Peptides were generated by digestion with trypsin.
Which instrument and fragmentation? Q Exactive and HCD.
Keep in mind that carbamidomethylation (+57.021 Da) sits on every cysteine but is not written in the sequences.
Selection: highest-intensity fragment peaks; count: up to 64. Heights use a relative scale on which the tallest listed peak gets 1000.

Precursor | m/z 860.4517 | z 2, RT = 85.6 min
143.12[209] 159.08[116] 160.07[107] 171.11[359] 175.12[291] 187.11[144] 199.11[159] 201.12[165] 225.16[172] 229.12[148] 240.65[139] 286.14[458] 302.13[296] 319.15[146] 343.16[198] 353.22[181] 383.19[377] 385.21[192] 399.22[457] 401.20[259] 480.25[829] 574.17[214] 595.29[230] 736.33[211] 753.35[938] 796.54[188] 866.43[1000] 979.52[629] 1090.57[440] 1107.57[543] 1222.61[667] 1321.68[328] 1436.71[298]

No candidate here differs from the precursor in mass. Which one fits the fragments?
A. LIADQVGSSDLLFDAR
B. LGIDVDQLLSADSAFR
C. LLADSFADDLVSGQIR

B, namely LGIDVDQLLSADSAFR. Matches (b and y ions) = 1 for A, 12 for B and 1 for C.

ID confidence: secure
Peak labels:
y8: 866.43
y7: 753.35
y4: 480.25
y11: 1222.61
y9: 979.52
y10: 1107.57
GID internal: 286.14
b4: 399.22
b2: 171.11
y12: 1321.68
y13: 1436.71
y1: 175.12
y5: 595.29
y7-NH3: 736.33
a2: 143.12
VDQ internal: 343.16
GIDV internal: 385.21
LS internal: 201.12
ID internal: 229.12
SA internal: 159.08